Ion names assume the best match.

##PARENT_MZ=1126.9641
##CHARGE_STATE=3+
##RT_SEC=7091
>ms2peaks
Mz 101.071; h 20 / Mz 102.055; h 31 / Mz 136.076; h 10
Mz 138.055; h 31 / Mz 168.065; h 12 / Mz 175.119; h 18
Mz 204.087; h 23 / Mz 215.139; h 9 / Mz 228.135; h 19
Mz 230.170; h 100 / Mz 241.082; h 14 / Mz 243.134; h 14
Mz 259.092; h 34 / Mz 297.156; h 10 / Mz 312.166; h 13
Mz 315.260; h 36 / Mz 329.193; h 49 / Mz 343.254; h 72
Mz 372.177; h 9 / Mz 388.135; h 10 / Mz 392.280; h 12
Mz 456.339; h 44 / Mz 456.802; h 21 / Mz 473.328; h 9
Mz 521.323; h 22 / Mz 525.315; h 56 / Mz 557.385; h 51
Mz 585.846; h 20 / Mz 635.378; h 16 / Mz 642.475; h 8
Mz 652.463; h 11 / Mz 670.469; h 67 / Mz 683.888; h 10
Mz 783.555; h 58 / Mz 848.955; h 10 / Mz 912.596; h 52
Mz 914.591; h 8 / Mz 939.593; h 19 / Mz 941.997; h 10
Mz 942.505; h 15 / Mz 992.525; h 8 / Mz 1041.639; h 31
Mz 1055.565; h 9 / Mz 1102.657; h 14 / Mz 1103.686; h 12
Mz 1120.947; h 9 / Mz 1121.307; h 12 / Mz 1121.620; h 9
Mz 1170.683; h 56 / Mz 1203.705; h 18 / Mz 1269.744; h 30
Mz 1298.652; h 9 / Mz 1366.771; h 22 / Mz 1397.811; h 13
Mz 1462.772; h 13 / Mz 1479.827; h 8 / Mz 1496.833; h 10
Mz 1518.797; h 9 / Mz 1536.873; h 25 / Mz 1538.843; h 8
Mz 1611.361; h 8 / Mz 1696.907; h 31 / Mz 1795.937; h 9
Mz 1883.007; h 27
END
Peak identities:
mz,ion
175.119,y1
329.193,y3
525.315,y5
939.593,y7
1102.657,y8
1203.705,y9
1366.771,y10
683.888,y10(2+)
1536.873,y12
1696.907,y13
848.955,y13(2+)
1883.007,y15
941.997,y15(2+)
1055.565,y17(2+)
343.254,b1
456.339,b2
557.385,b3
670.469,b4
783.555,b5
912.596,b6
1041.639,b7
1170.683,b8
1269.744,b9
1397.811,b10
312.166,y3-17
652.463,b4-18
315.260,a1
642.475,a4
215.139,internal IT
228.135,internal VQ
241.082,internal EE-18
243.134,internal LE
259.092,internal EE
372.177,internal LEE
388.135,internal EEE
101.071,imm(Q)
102.055,imm(E)
136.076,imm(Y)
230.170,tag ion
942.505,y15(2+) 13C
Leading candidate: [TMT6plex]-IITILEEEVQVSVC[Carbamidomethyl]GLYTYGK[TMT6plex]PVPGR (prob. 99%)
PTMs: a TMT 6/10/11-plex tag on the N-terminus, carbamidomethylation on C14 and a TMT 6/10/11-plex tag on K21 | Elemental formula: C148[13C]8H254N34[15N]2O44S | Monoisotopic mass: 3377.8674 Da | Intensity explained: 79% | Cleavages seen: 20 of 25 | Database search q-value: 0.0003 | Protein match: Alpha-2-macroglobulin (A2M, Q7SIH1) | Location: 238-263 | Taxon: Bos taurus

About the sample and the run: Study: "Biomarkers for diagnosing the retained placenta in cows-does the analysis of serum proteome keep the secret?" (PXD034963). The sample was prepared from Bos taurus. Conditions of this sample: material: serum; time: 12-24 h after calving; mixed groups: retained placenta and physiologic puerperium samples plus pooled internal standard. The peptides result from digestion with trypsin. The peptides were measured on Q Exactive.